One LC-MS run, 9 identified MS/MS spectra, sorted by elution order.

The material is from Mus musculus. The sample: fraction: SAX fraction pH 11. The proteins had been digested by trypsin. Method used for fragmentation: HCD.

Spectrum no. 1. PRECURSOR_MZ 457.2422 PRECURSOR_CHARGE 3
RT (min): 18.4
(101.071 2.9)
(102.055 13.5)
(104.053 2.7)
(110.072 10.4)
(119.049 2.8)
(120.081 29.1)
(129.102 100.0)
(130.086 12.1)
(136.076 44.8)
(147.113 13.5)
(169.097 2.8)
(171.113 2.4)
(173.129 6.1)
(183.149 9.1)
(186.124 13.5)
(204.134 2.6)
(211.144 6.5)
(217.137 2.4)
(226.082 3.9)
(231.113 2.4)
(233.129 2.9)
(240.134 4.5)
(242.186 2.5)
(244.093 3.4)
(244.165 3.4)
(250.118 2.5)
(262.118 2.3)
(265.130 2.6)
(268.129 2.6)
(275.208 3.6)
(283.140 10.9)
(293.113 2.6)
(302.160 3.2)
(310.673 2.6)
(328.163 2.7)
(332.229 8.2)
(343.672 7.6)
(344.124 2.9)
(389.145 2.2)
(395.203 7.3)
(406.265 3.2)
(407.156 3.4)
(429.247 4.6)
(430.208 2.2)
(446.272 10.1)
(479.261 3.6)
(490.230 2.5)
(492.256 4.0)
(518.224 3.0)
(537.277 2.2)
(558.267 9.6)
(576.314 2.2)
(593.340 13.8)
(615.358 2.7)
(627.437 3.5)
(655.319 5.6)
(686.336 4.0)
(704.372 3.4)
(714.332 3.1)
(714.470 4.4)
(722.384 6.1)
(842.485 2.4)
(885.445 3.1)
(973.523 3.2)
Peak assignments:
  102.055 Imm-E
  120.081 Imm-F
  129.102 y1-H2O
  130.086 y1-NH3
  136.076 Imm-Y
  147.113 y1
  242.186 b2
  275.208 y2
  332.229 y3
  389.145 internal-ENY-H2O
  407.156 internal-ENY
  429.247 y4-NH3
  446.272 y4
  576.314 y5-NH3
  593.340 y5
  704.372 y6-H2O
  722.384 y6
  885.445 y7
Possible sequences:
* IKENYEFNGKK	99%
Formula: C62H96N16O19
Theoretical neutral mass: 1368.7038 Da
Protein match: Long-chain fatty acid transport protein 2 (Slc27a2, O35488)
Observed mass: 1368.705 Da
Order not shown by the fragments: I1-K2, E3-N4
Probably mixed in: GAYREHPYGRY, 3+, precursor 456.89. Ions: y3 395.203, y4 558.267, y5 655.319, b6 714.332

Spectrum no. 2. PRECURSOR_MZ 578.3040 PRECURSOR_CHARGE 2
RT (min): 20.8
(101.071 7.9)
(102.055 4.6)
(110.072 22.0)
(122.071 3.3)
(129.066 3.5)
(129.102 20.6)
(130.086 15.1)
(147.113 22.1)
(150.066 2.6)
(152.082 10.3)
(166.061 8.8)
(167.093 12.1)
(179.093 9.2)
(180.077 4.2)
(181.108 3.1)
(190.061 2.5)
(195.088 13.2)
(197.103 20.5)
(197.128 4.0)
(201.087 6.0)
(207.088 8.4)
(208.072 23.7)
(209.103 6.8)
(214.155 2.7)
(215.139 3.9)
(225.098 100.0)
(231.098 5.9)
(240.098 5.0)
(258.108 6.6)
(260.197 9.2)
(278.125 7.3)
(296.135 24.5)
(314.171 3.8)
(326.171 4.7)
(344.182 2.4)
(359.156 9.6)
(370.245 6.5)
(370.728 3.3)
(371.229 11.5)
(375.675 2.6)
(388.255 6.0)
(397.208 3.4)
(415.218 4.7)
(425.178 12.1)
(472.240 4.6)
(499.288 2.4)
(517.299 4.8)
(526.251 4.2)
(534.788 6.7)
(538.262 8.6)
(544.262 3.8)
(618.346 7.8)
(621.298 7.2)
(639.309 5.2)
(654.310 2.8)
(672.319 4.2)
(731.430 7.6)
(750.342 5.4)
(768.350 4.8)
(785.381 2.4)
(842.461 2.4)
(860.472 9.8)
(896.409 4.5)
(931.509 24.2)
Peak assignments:
  101.071 Imm-Q
  102.055 Imm-E
  110.072 Imm-H
  129.102 y1-H2O
  130.086 y1-NH3
  147.113 y1
  181.108 internal-HA-CO
  197.103 a2
  197.128 internal-LT-H2O
  201.087 internal-AE
  207.088 b2-H2O
  209.103 internal-HA
  215.139 internal-LT
  225.098 b2
  231.098 internal-TE
  240.098 internal-EQ-H2O
  258.108 internal-EQ
  260.197 y2
  278.125 b3-H2O
  296.135 b3
  314.171 internal-AEL
  326.171 internal-ELT-H2O
  344.182 internal-ELT
  359.156 internal-TEQ
  370.245 y3-H2O
  371.229 y3-NH3
  375.675 b7-H2O²⁺
  388.255 y3
  415.218 internal-AELT
  425.178 b4
  472.240 internal-LTEQ
  499.288 y4-H2O
  517.299 y4
  534.788 y9²⁺
  538.262 b5
  618.346 y5
  621.298 b6-H2O
  639.309 b6
  731.430 y6
  750.342 b7-H2O
  768.350 b7
  842.461 y7-H2O
  860.472 y7
  896.409 b8
  931.509 y8
Possible sequences:
* SHAELTEQIK	99%
Formula: C49H82N14O18
Theoretical neutral mass: 1154.5932 Da
Protein match: Transport and Golgi organization protein 1 homolog (Mia3, A0A0R4J2D3)
Observed mass: 1154.593 Da
Order not shown by the fragments: none

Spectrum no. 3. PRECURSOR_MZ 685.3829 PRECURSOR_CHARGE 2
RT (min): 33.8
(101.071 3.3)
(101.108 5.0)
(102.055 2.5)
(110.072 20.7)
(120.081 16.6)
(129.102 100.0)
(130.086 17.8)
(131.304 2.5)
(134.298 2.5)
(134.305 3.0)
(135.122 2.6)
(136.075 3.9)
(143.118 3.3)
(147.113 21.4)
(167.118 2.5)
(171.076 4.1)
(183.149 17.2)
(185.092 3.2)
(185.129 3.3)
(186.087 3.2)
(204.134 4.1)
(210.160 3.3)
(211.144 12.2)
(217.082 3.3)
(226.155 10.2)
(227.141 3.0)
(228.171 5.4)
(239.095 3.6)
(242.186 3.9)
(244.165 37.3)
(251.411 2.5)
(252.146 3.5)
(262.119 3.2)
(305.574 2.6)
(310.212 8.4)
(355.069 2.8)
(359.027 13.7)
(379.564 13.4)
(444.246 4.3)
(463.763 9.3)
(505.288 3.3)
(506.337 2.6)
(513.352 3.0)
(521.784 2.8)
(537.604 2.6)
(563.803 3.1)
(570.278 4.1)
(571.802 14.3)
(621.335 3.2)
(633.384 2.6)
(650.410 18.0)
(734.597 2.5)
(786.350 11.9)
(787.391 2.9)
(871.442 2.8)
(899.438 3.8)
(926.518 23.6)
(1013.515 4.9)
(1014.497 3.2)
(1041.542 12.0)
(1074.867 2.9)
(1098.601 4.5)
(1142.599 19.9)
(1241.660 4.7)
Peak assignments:
  101.108 a1
  102.055 Imm-E
  110.072 Imm-H
  120.081 Imm-F
  129.102 y1-H2O
  130.086 y1-NH3
  147.113 y1
  210.160 b2-H2O
  211.144 b2-NH3
  217.082 internal-TD
  226.155 y2-H2O
  227.141 y2-NH3
  228.171 b2
  244.165 y2
  444.246 b4
  463.763 y7²⁺
  513.352 y4
  563.803 b9²⁺
  570.278 internal-FEHR
  571.802 y9²⁺
  621.335 y10²⁺
  633.384 y5-NH3
  650.410 y5
  926.518 y7
  1013.515 b8
  1041.542 y8
  1142.599 y9
  1241.660 y10
Possible sequences:
* KVTDFEHRIPK	99%
Formula: C62H100N18O17
Theoretical neutral mass: 1368.7514 Da
Protein match: ATP-dependent 6-phosphofructokinase, platelet type (Pfkp, Q9WUA3)
Observed mass: 1368.751 Da
Order not shown by the fragments: F5-E6

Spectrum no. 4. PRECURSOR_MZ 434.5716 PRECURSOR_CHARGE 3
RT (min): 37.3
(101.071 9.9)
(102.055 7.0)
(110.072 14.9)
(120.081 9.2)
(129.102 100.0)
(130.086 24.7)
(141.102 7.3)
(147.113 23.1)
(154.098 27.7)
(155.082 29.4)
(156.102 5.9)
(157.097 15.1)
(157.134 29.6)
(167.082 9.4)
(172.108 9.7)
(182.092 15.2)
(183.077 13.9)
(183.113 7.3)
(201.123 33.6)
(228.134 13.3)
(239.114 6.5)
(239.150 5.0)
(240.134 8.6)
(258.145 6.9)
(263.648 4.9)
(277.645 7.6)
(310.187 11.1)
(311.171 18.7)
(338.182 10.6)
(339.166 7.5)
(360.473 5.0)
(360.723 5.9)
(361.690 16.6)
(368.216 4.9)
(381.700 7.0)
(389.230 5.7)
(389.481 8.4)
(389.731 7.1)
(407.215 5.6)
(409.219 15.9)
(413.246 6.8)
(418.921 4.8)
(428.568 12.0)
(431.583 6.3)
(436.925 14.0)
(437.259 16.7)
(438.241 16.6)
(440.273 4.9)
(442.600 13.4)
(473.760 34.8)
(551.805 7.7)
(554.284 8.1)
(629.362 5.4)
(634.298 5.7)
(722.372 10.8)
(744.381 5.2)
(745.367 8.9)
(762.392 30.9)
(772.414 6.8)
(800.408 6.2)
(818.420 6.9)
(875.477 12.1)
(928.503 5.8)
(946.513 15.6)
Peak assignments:
  101.071 a1
  102.055 Imm-E
  129.102 y1-H2O
  130.086 y1-NH3
  147.113 y1
  172.108 a2
  182.092 b2-H2O
  183.077 b2-NH3
  228.134 internal-AGV
  239.114 b3-H2O
  258.145 y2-H2O
  338.182 b4-H2O
  339.166 b4-NH3
  368.216 b8-H2O²⁺
  381.700 y6²⁺
  409.219 b5-H2O
  428.568 p-H2O³⁺
  438.241 y7²⁺
  473.760 y8²⁺
  551.805 y10²⁺
  744.381 y6-H2O
  745.367 y6-NH3
  762.392 y6
  875.477 y7
  928.503 y8-H2O
  946.513 y8
Possible sequences:
* QAGVAIGRLC(cam)EK	90%
Formula: C54H96N18O17S
Theoretical neutral mass: 1300.6922 Da
Protein match: PHD finger-like domain-containing protein 5A (Phf5a, P83870)
Observed mass: 1300.693 Da
Order not shown by the fragments: Q1-A2, G3-V4, G7-E11

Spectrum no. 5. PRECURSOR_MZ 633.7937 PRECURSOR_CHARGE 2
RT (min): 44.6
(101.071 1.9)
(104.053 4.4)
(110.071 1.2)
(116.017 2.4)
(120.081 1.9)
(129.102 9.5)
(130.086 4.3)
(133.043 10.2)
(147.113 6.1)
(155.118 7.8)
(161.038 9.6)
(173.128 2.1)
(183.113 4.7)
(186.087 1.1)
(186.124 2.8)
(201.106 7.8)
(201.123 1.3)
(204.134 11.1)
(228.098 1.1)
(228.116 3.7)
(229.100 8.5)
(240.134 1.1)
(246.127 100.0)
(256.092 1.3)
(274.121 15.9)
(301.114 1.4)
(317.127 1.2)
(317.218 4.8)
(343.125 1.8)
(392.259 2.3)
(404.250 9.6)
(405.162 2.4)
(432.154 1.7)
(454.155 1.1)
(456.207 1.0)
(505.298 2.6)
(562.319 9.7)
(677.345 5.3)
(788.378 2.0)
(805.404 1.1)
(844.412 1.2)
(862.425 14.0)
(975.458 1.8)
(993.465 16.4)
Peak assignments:
  101.071 Imm-Q
  104.053 Imm-M
  129.102 y1-H2O
  130.086 y1-NH3
  133.043 a1
  147.113 y1
  173.128 internal-SL-CO
  183.113 internal-SL-H2O
  186.087 internal-GQ
  186.124 y2-H2O
  201.123 internal-SL
  204.134 y2
  246.127 a2
  274.121 b2
  301.114 internal-GQD
  317.127 internal-MGQ
  317.218 y3
  404.250 y4
  405.162 b3
  432.154 internal-MGQD
  505.298 y5
  562.319 y6
  677.345 y7
  788.378 y8-NH3
  805.404 y8
  844.412 y9-H2O
  862.425 y9
  975.458 y10-H2O
  993.465 y10
Possible sequences:
* C(cam)IMGQDGTSLGK	99%
Formula: C50H87N15O19S2
Theoretical neutral mass: 1265.5744 Da
Observed mass: 1265.573 Da
Order not shown by the fragments: C1-I2

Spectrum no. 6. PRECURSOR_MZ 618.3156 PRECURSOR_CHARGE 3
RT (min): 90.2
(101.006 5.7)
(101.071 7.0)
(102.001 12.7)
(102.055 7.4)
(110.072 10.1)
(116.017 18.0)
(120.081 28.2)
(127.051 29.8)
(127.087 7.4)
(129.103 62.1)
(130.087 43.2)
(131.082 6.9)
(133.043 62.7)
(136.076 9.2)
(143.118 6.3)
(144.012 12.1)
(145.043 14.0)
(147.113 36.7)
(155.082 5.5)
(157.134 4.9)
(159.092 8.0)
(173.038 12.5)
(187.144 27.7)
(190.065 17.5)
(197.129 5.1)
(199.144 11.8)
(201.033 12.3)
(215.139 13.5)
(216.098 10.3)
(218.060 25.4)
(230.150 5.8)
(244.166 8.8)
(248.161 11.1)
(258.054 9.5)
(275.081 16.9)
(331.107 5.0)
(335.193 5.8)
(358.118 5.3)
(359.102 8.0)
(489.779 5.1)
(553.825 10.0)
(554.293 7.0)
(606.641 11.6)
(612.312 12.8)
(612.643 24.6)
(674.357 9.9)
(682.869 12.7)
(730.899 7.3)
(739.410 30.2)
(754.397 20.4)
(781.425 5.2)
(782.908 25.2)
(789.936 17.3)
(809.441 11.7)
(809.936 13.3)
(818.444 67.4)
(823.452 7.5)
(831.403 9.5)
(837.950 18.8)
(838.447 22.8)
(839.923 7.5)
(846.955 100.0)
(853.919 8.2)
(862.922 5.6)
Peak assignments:
  101.071 Imm-Q
  102.055 Imm-E
  120.081 Imm-F
  129.103 y1-H2O
  130.087 y1-NH3
  133.043 a1
  147.113 y1
  187.144 internal-TL-CO
  190.065 a2
  197.129 internal-TL-H2O
  215.139 internal-TL
  216.098 internal-GGT
  218.060 b2
  230.150 y2-H2O
  248.161 y2
  275.081 b3
  335.193 y3
  358.118 b4-H2O
  553.825 y9²⁺
  612.312 p-H2O³⁺
  612.643 p-NH3³⁺
  674.357 y11-NH3²⁺
  682.869 y11²⁺
  730.899 y12-NH3²⁺
  739.410 y12²⁺
  781.425 y13-NH3²⁺
  789.936 y13²⁺
  809.441 y14-H2O²⁺
  809.936 y14-NH3²⁺
  818.444 y14²⁺
  837.950 y15-H2O²⁺
  838.447 y15-NH3²⁺
  846.955 y15²⁺
  853.919 b15²⁺
Possible sequences:
* C(cam)GGTLEERAQRLFSTK	99%
Formula: C77H129N25O26S
Theoretical neutral mass: 1851.9261 Da
Protein match: Splicing factor 3A subunit 3 (Sf3a3, Q9D554)
Observed mass: 1851.925 Da
Order not shown by the fragments: R8-F13

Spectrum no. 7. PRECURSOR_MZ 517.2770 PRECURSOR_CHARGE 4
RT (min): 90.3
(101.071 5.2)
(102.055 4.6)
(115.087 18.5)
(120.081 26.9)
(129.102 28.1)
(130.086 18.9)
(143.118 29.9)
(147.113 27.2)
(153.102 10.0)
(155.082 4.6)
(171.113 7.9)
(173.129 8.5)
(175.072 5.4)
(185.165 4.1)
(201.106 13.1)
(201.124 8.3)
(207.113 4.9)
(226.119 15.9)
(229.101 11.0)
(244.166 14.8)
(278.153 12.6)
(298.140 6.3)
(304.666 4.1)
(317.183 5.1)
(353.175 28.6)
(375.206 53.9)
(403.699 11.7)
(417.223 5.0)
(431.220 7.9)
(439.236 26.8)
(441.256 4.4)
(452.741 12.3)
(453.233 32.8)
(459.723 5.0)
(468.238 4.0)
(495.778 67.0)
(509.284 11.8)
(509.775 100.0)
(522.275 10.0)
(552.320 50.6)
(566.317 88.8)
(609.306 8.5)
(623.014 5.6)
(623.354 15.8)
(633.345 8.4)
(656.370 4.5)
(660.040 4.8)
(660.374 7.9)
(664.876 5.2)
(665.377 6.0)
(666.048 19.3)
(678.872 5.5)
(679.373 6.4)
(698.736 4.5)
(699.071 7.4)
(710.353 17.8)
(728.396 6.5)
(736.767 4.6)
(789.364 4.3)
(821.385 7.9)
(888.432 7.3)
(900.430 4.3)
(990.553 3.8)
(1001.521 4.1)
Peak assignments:
  101.071 Imm-Q
  120.081 Imm-F
  129.102 y1-H2O
  130.086 y1-NH3
  147.113 y1
  173.129 internal-TV-CO
  201.106 internal-PM-CO
  201.124 internal-TV
  226.119 internal-PQ
  229.101 internal-PM
  278.153 y2
  353.175 b6²⁺
  375.206 y3
  403.699 b7²⁺
  453.233 b8²⁺
  459.723 y8-NH3²⁺
  468.238 y8²⁺
  509.775 b9²⁺
  522.275 y4
  566.317 b10²⁺
  609.306 y5
  678.872 b12²⁺
  679.373 b12²⁺ isotope
  710.353 y6
  789.364 b7-NH3
  821.385 y7-NH3
  888.432 b8-NH3
  1001.521 b9-NH3
Possible sequences:
* GGRYRDTVLLPQTSFPMK	99%
Formula: C92H148N26O26S
Theoretical neutral mass: 2065.0779 Da
Protein match: Isoleucine--tRNA ligase, mitochondrial (Iars2, Q8BIJ6)
Observed mass: 2065.079 Da
Order not shown by the fragments: G1-D6, P11-Q12

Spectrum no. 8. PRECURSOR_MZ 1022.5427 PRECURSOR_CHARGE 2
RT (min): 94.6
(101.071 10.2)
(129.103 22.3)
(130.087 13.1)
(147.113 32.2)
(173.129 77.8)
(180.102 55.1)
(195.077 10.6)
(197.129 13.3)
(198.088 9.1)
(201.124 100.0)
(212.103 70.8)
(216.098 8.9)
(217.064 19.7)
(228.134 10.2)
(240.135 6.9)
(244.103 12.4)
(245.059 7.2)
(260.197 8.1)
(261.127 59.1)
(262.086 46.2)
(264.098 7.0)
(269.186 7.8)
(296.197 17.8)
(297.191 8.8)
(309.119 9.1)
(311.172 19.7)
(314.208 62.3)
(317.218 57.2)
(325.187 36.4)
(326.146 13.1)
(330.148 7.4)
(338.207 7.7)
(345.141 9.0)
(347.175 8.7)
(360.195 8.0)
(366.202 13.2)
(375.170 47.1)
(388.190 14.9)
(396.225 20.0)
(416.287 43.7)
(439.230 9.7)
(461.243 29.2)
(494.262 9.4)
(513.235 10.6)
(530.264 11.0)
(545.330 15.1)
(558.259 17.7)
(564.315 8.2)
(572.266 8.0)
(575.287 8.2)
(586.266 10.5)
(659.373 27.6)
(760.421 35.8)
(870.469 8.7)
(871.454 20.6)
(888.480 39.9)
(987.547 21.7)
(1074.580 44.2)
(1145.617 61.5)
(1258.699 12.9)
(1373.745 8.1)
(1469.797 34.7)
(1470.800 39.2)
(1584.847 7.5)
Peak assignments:
  101.071 Imm-Q
  129.103 y1-H2O
  130.087 y1-NH3
  147.113 y1
  173.129 a2
  198.088 internal-TN-H2O
  201.124 b2
  212.103 internal-NP
  216.098 internal-TN
  228.134 internal-NI
  260.197 y2
  261.127 internal-LM(ox)
  262.086 internal-M(ox)N
  296.197 b3-H2O
  314.208 b3
  317.218 y3
  325.187 internal-PNI
  326.146 internal-NPN
  345.141 internal-TNE
  360.195 internal-VLM(ox)
  375.170 internal-LM(ox)N
  396.225 internal-PNIA
  416.287 y4
  439.230 internal-NPNI
  461.243 b4
  545.330 y5
  558.259 b5-NH3
  575.287 b5
  659.373 y6
  760.421 y7
  870.469 y8-H2O
  871.454 y8-NH3
  888.480 y8
  987.547 y9
  1074.580 y10
  1145.617 y11
  1258.699 y12
  1469.797 y14
  1470.800 y14 isotope
Possible sequences:
* TVLM(ox)NPNIASVQTNEVGLK	99%
Formula: C87H150N24O30S
Theoretical neutral mass: 2043.0670 Da
Protein match: Carbamoyl-phosphate synthase [ammonia], mitochondrial (Cps1, Q8C196)
Observed mass: 2043.071 Da
Order not shown by the fragments: T1-V2, P6-N7

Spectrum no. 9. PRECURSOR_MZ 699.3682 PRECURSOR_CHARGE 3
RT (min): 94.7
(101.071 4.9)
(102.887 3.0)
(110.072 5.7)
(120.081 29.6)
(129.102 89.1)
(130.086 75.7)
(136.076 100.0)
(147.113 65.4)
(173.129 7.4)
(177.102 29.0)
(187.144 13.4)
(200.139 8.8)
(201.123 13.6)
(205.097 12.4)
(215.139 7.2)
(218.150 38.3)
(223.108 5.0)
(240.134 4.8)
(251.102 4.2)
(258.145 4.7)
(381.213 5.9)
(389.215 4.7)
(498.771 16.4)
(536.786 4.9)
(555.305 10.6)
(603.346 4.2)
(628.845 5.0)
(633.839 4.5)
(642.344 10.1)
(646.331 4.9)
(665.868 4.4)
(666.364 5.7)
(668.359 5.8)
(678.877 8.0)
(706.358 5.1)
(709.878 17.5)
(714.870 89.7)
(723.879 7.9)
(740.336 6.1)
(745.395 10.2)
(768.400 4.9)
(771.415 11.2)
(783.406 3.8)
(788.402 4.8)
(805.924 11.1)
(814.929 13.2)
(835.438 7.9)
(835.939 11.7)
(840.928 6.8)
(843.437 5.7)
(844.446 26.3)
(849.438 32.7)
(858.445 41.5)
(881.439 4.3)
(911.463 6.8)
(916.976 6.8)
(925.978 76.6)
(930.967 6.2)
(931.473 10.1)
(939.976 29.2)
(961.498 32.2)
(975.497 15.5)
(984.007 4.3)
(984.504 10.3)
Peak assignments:
  101.071 Imm-Q
  120.081 Imm-F
  129.102 y1-H2O
  130.086 y1-NH3
  136.076 Imm-Y
  147.113 y1
  177.102 a2
  200.139 y2-H2O
  201.123 y2-NH3
  205.097 b2
  218.150 y2
  223.108 internal-SY-CO
  251.102 internal-SY
  381.213 y3
  536.786 b10²⁺
  646.331 b6
  668.359 y6
  706.358 b13-NH3²⁺
  714.870 b13²⁺
  771.415 b14²⁺
  788.402 b8
  805.924 b15-H2O²⁺
  814.929 b15²⁺
  849.438 b16-H2O²⁺
  858.445 b16²⁺
  881.439 y16-NH3²⁺
  930.967 b17-H2O²⁺
  931.473 b17-H2O²⁺ isotope
  939.976 b17²⁺
  975.497 b18²⁺
Possible sequences:
* GFIDGRAAQRLQDISSYAK	99%
Formula: C91H146N28O29
Theoretical neutral mass: 2095.0811 Da
Protein match: Desmoplakin (Dsp, E9Q557)
Observed mass: 2095.083 Da
Order not shown by the fragments: G1-F2, I3-R6, Q9-R10, L11-D13